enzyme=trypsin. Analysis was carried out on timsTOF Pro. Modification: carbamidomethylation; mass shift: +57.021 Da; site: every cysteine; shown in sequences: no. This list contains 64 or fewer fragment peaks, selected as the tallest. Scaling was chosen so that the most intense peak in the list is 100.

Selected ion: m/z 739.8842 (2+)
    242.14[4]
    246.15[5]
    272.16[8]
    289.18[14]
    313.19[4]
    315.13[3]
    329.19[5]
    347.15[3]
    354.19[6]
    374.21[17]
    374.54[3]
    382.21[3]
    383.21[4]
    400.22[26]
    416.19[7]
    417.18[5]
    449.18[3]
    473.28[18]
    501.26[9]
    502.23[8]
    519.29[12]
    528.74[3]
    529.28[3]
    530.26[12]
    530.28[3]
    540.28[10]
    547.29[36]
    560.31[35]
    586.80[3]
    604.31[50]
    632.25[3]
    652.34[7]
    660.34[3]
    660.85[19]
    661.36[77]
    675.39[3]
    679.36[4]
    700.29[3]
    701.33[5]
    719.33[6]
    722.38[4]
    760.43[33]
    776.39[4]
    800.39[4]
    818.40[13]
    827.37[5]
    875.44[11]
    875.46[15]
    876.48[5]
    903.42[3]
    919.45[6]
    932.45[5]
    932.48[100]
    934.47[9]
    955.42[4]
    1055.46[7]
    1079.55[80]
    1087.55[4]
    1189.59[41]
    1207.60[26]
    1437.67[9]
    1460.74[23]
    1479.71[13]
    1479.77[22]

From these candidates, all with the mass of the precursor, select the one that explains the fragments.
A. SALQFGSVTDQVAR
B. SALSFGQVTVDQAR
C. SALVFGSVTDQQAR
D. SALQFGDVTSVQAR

Chosen: D (SALQFGDVTSVQAR).

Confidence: very strong
What each peak is: 246.15 (y2), 272.16 (b3), 313.19 (int ALQ), 374.21 (y3), 382.21 (b4-H2O), 400.22 (b4), 473.28 (y4), 519.29 (a5), 529.28 (b5-H2O), 530.26 (b5-NH3), 540.28 (y10^2), 547.29 (b5), 560.31 (y5), 604.31 (b6), 652.34 (y12-NH3^2), 660.85 (y12^2), 661.36 (y6), 701.33 (b7-H2O), 719.33 (b7), 760.43 (y7), 800.39 (b8-H2O), 818.40 (b8), 875.46 (y8), 919.45 (b9), 932.48 (y9), 1079.55 (y10), 1087.55 (b11-H2O), 1189.59 (y11-H2O), 1207.60 (y11)